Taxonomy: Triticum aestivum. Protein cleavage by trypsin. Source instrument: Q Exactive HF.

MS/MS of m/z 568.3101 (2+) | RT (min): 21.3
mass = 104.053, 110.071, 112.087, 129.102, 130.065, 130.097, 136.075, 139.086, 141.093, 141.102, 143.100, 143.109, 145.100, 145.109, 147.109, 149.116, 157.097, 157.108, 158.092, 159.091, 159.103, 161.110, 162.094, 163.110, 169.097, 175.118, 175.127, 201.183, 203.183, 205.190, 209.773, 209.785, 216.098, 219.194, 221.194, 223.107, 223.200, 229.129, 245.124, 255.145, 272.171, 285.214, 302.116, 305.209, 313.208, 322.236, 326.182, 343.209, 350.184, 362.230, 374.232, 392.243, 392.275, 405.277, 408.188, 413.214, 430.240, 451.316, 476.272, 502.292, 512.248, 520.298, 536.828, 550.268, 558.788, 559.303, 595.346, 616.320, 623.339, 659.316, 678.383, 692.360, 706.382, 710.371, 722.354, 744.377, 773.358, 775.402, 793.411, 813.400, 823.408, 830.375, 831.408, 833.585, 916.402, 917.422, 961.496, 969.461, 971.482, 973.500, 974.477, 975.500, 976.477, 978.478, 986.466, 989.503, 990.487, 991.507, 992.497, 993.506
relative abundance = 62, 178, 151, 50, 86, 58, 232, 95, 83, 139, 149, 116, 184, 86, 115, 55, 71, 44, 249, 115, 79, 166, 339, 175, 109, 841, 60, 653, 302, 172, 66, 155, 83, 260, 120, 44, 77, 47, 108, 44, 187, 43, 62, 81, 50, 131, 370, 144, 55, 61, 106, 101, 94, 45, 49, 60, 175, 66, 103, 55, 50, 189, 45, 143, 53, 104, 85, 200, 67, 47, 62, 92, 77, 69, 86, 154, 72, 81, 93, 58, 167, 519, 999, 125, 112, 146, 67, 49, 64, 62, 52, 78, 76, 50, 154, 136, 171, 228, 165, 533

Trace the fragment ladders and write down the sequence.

With m/z 568.3101 and charge 2+, the precursor has a neutral mass of 1134.606 Da.

Take water plus a proton (19.018) as the start and read the y series from the C-terminus:
y1 175.118: +156.100 = R
y3 343.209: +168.091 = a gap (could be A + P, in either order)
y4 430.240: +87.031 = S
y5 616.320: +186.080 = W
y6 744.377: +128.057 = Q
Interval from the last y ion to the full peptide (MH+): 391.24 = S with the terminal +304.21

b ladder (N-terminus first), start = proton (1.007):
b1 392.243: +391.236 = S with the terminal +304.21
b2 520.298: +128.055 = Q
b3 706.382: +186.084 = W
b4 793.411: +87.029 = S
b6 961.496: +168.085 = a gap (could be A + P, in either order)
Remainder from the last b ion to MH+ minus water: 156.11 = R

From these steps alone: (itraq8)-SQWS(168.085 Da)R.

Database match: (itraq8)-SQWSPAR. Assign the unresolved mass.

- PA: calculated 168.090, observed 168.085
Total: 1134.609 Da calculated, 1134.606 Da from the precursor.

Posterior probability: 95%
Ion assignments:
175.118 y1
343.209 y3
430.240 y4
616.320 y5
744.377 y6
392.243 b1
520.298 b2
706.382 b3
793.411 b4
961.496 b6
157.108 y1-H2O
158.092 y1-NH3
229.129 y2-NH3
326.182 y3-NH3
413.214 y4-NH3
502.292 b2-H2O
775.402 b4-H2O
678.383 a3
559.303 prec-H2O^2
112.087 imm. R-NH3
159.091 imm. W
305.209 cleaved tag
Likely also present: (itraq8)-GNFSYSR, 2+, precursor 567.79. Ions: y4 512.248, y5 659.316, b4 710.371, y6 773.358